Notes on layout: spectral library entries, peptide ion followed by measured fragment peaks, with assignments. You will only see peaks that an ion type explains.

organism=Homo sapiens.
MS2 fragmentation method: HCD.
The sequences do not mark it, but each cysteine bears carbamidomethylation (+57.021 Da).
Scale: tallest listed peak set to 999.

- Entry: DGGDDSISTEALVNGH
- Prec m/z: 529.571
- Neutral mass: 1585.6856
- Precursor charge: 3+
| Mass | Abund | assignment |
| :-: | :-: | :-: |
| 110.072 | 39 | immonium H |
| 145.061 | 43 | a2 |
| 156.077 | 218 | y1 |
| 173.056 | 221 | b2 |
| 213.099 | 167 | y2 |
| 230.077 | 82 | b3 |
| 270.152 | 187 | y5^2+ |
| 305.671 | 53 | y6^2+ |
| 310.115 | 59 | y3-NH3 |
| 327.141 | 588 | y3 |
| 345.105 | 151 | b4 |
| 408.198 | 74 | y4-H2O |
| 409.184 | 129 | y4-NH3 |
| 420.716 | 58 | y8^2+ |
| 426.211 | 999 | y4 |
| 442.125 | 63 | b5-H2O |
| 460.130 | 75 | b5 |
| 539.295 | 736 | y5 |
| 547.164 | 244 | b6 |
| 610.331 | 685 | y6 |
| 642.241 | 206 | b7-H2O |
| 660.250 | 124 | b7 |
| 729.264 | 46 | b8-H2O |
| 739.375 | 276 | y7 |
| 747.282 | 44 | b8 |
| 840.419 | 79 | y8 |
| 927.460 | 171 | y9 |
| 959.355 | 54 | b10-H2O |
| 977.371 | 68 | b10 |
| 1030.406 | 54 | b11-H2O |
| 1048.413 | 171 | b11 |
Reliability: 0.99

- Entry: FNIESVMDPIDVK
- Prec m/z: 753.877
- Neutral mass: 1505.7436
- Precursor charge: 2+
| Mass | Abund | assignment |
| :-: | :-: | :-: |
| 120.081 | 413 | immonium F |
| 129.102 | 68 | y1-H2O |
| 130.086 | 48 | y1-NH3 |
| 147.112 | 65 | y1 |
| 183.149 | 18 | int(PI-CO) |
| 200.139 | 54 | int(NI-CO) |
| 211.144 | 18 | int(PI) |
| 215.139 | 59 | int(IE-CO) |
| 228.134 | 66 | int(NI) |
| 234.124 | 75 | a2 |
| 243.134 | 64 | int(IE) |
| 245.093 | 115 | b2-NH3 |
| 246.182 | 95 | y2 |
| 262.118 | 999 | b2 |
| 326.171 | 125 | int(DPI) |
| 347.206 | 39 | a3 |
| 357.175 | 35 | int(NIE) |
| 361.210 | 96 | y3 |
| 375.203 | 131 | b3 |
| 425.238 | 58 | int(PIDV) |
| 441.198 | 19 | int(DPID) |
| 487.221 | 22 | b4-NH3 |
| 504.248 | 21 | b4 |
| 571.344 | 577 | y5 |
| 686.374 | 121 | y6 |
| 817.412 | 192 | y7 |
| 916.480 | 111 | y8 |
| 1003.512 | 349 | y9 |
| 1132.555 | 188 | y10 |
| 1245.644 | 89 | y11 |
Reliability: 0.99

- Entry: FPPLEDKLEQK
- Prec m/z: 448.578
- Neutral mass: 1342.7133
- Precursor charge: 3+
| Mass | Abund | assignment |
| :-: | :-: | :-: |
| 120.081 | 886 | immonium F |
| 129.102 | 339 | y1-H2O |
| 130.086 | 120 | y1-NH3 |
| 147.113 | 226 | y1 |
| 183.149 | 455 | int(PL-CO) |
| 211.144 | 223 | int(PL) |
| 217.133 | 514 | a2 |
| 245.128 | 209 | b2 |
| 257.160 | 104 | y2-H2O |
| 258.144 | 146 | y2-NH3 |
| 275.171 | 117 | y2 |
| 340.186 | 77 | int(PLE) |
| 386.204 | 100 | y3-H2O |
| 399.555 | 384 | y10^3+ |
| 404.213 | 75 | y3 |
| 436.229 | 232 | y7-H2O^2+ |
| 437.239 | 79 | int(PPLE) |
| 455.210 | 85 | int(PLED) |
| 486.255 | 63 | int(LEDK) |
| 501.777 | 129 | y8^2+ |
| 517.299 | 154 | y4 |
| 541.299 | 62 | y9-H2O^2+ |
| 541.794 | 81 | y9-NH3^2+ |
| 550.303 | 999 | y9^2+ |
| 552.265 | 77 | int(PPLED) |
| 590.322 | 62 | y10-NH3^2+ |
| 598.829 | 376 | y10^2+ |
| 645.393 | 93 | y5 |
| 760.420 | 133 | y6 |
| 871.450 | 83 | y7-H2O |
| 889.461 | 341 | y7 |
| 1002.545 | 178 | y8 |
Reliability: 0.99